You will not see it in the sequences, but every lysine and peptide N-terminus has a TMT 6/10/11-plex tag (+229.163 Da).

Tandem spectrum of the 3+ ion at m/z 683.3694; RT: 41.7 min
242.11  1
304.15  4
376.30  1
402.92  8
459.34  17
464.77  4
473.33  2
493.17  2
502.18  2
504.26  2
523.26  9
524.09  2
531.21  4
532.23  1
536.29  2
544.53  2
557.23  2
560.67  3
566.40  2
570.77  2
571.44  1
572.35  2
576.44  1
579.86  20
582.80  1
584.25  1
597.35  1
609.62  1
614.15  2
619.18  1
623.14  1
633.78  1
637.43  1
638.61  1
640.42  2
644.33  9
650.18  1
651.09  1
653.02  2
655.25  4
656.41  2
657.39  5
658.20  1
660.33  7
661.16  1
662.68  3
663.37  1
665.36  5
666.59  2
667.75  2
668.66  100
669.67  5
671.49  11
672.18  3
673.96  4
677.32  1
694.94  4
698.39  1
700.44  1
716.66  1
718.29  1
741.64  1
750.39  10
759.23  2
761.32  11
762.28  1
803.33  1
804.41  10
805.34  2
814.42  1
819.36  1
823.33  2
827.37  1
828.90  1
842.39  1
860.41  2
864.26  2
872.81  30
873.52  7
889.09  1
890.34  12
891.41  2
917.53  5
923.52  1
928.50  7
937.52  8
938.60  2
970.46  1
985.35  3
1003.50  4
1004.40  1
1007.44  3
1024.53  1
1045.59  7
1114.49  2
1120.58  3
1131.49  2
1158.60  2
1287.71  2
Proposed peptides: {"NAELFLQLETEQVER": 0.99}
Modified residues: only the fixed ones | Molecular formula: C87[13C]4H147N22[15N]O30 | Calculated mass: 2047.0789 Da | Precursor error: +3.7 ppm | Backbone bonds with an ion: 11 of 14 | Precursor neutral mass: 2047.086 Da | Residues the ladder does not order: N1-L4
Ion assignments: y2 304.15, b6 2+ 459.34, b7 2+ 523.26, y4 531.21, y4 iso1 532.23, y9-H2O 2+ 557.23, y9 2+ 566.40, b8 2+ 579.86, b9 2+ 644.33, b4 657.39, b4 iso1 658.20, y5 660.33, y5 iso1 661.16, b10 2+ 694.94, b11-H2O 2+ 750.39, y6 761.32, y6 iso1 762.28, b5 804.41, b5 iso1 805.34, b12 2+ 823.33, b13 2+ 872.81, y7 890.34, y7 iso1 891.41, b6 917.53, b14-H2O 2+ 928.50, b14 2+ 937.52, y8 1003.50, y8 iso1 1004.40, b7 1045.59, y9 1131.49

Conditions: The sample is from Homo sapiens. Proteins were proteolysed with trypsin. Run on Orbitrap Fusion Lumos, fragmented with CID. Fragment m/z values are accurate only to about 0.5.